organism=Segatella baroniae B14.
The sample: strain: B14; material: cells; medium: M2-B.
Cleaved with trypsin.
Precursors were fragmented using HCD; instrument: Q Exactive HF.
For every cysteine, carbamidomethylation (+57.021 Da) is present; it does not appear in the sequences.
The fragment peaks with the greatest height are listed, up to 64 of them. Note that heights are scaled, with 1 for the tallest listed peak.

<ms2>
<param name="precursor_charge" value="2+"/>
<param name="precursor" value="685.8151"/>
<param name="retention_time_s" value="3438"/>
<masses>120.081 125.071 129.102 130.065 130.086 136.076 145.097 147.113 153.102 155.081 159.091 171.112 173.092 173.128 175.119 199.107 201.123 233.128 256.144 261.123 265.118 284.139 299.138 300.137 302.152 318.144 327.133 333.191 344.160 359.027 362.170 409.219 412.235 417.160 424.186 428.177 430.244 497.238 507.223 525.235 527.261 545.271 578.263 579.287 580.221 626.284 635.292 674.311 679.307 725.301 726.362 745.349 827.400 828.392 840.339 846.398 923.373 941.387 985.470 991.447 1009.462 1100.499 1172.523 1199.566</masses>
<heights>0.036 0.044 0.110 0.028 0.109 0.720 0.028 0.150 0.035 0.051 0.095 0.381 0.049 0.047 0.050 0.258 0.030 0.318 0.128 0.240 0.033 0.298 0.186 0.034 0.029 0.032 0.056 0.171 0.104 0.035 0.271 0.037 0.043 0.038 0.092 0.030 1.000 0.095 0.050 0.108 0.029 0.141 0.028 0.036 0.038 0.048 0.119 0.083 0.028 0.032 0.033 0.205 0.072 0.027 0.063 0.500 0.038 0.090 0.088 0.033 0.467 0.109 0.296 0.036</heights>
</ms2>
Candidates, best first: {"TPYYTAEDPWK": "very high"}
Mods: none; Molecular formula: C65H87N13O20; Share of listed intensity explained: 88%; Bond coverage: 10 of 10; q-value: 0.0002; Protein: Dipeptidyl peptidase IV (PBR_2849, D8DT96); Location: 428-438; Organism: Segatella baroniae; Neutral mass: 1369.616 Da; Order taken from the database: none
Peak identities:
y(1)-H2O: 129.102
y(1)-NH3: 130.086
imm. Y: 136.076
internal TA-CO: 145.097
y(1): 147.113
internal TA-H2O: 155.081
imm. W: 159.091
a(2): 171.112
internal TA: 173.092
b(2): 199.107
internal PY-CO: 233.128
internal PW-CO: 256.144
internal PY: 261.123
internal YT: 265.118
internal PW: 284.139
internal YY-CO: 299.138
internal YY: 327.133
y(2): 333.191
b(3)-H2O: 344.160
b(3): 362.170
y(3)-H2O: 412.235
internal TAED: 417.160
internal PYY: 424.186
internal YYT: 428.177
y(3): 430.244
a(4): 497.238
b(4)-H2O: 507.223
b(4): 525.235
y(4)-H2O: 527.261
y(4): 545.271
b(5): 626.284
y(10)^2+: 635.292
y(5): 674.311
b(6)-H2O: 679.307
y(6): 745.349
y(7)-H2O: 828.392
y(7): 846.398
b(8)-H2O: 923.373
b(8): 941.387
y(8)-H2O: 991.447
y(8): 1009.462
y(9): 1172.523